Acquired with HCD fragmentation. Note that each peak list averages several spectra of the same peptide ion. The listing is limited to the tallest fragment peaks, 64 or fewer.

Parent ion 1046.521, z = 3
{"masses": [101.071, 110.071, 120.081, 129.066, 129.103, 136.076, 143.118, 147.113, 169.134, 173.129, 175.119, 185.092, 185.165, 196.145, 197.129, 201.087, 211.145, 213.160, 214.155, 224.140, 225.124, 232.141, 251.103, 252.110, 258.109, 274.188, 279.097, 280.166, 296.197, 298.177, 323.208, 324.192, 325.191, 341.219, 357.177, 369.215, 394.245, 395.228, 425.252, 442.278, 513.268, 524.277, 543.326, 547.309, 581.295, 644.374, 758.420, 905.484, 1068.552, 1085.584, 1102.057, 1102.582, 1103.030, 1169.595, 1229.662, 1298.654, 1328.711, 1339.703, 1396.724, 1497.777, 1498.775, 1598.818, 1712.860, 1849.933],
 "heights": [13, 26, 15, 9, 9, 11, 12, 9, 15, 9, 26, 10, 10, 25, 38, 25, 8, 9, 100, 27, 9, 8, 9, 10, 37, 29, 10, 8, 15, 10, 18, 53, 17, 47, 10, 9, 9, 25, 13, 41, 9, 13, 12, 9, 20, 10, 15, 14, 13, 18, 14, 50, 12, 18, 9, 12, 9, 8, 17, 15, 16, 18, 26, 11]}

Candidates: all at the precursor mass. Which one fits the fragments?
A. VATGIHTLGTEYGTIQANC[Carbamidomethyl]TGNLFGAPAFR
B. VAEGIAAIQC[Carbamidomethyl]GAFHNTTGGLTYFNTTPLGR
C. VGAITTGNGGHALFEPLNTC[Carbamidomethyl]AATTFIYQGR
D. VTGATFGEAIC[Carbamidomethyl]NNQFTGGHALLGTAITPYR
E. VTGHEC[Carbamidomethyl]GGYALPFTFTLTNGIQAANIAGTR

Answer: B

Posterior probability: 99%
Peak annotations:
  442.278 y4
  258.109 int(AEG)
  175.119 y1
  110.071 immonium H
  1712.860 y16
  1598.818 y15
  1169.595 y10
  1396.724 y13
  1498.775 y14 isotope
  1497.777 y14
  758.420 y7
  120.081 immonium F
  905.484 y8
  425.252 y4-NH3
  101.071 immonium Q
  1068.552 y9
  143.118 a2
  543.326 y5
  1849.933 y17
  136.076 immonium Y
  644.374 y6
  357.177 b4
  369.215 int(TPLG)
  232.141 y2
  1339.703 y12